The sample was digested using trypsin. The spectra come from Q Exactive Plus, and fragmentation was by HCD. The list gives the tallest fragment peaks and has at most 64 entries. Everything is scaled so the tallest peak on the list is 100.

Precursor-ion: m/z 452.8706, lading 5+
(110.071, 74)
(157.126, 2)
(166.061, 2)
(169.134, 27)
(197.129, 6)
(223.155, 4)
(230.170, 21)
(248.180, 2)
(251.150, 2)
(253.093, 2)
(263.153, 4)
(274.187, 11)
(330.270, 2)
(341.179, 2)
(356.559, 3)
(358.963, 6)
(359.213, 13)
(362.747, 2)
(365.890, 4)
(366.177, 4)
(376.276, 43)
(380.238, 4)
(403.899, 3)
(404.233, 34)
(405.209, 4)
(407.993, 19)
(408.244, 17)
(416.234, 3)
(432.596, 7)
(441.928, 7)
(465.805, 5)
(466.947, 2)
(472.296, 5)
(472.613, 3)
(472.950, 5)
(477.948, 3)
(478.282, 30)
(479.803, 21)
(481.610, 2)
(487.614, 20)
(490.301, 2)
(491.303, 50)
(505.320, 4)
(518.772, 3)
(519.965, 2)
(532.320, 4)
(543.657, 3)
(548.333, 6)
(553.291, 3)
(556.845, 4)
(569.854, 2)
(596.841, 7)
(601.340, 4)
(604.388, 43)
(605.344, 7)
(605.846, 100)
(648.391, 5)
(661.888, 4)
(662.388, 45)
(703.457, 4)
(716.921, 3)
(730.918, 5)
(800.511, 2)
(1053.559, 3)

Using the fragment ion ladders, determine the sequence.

The precursor ion at m/z 452.8706 carries charge 5+, so its neutral mass is 2259.317 Da.

From a start of water plus a proton (19.018), the y ions read from the C-terminal end:
y1 376.276: +357.258 = K(+229.16)
y2 491.303: +115.027 = D
y3 604.388: +113.085 = L/I
y4 703.457: +99.069 = V
y5 800.511: +97.054 = P
How far from the last y ion to MH+? 1459.81 = residues not identified by this step

With a proton (1.007) as the starting point, the b ladder from the N-terminus reads:
b1 359.213: +358.206 = E with the terminal +229.16
b2 472.296: +113.083 = L/I
b3 601.340: +129.044 = E

From b 601.340, y 800.511 and the neutral mass: 859.48 = residues not identified by this step

These singly charged ions give only part of the sequence: [TMT6plex]-ELE<gap 859.48>PVLDK[TMT6plex]. Read L as L or I.

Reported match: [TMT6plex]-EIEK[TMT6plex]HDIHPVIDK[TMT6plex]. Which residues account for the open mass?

859.48 = K[TMT6plex]HDIH (calculated 859.487)
Its calculated mass is 2259.320 Da, and the precursor gives 2259.317.

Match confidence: 0.99
Identified fragments: 110.071 [imm H]; 169.134 [PV-CO internal]; 197.129 [PV internal]; 223.155 [IH-CO internal]; 230.170 [whole tag]; 251.150 [IH internal]; 253.093 [HD internal]; 359.213 [b1]; 365.890 [b5^3+]; 366.177 [HDI internal]; 376.276 [y1]; 404.233 [b6^3+]; 441.928 [b7^3+]; 472.296 [b2]; 479.803 [b4^2+]; 487.614 [b8^3+]; 491.303 [y2]; 519.965 [b9^3+]; 548.333 [b5^2+]; 596.841 [b6-H2O^2+]; 601.340 [b3]; 604.388 [y3]; 605.846 [b6^2+]; 662.388 [b7^2+]; 703.457 [y4]; 730.918 [b8^2+]; 800.511 [y5]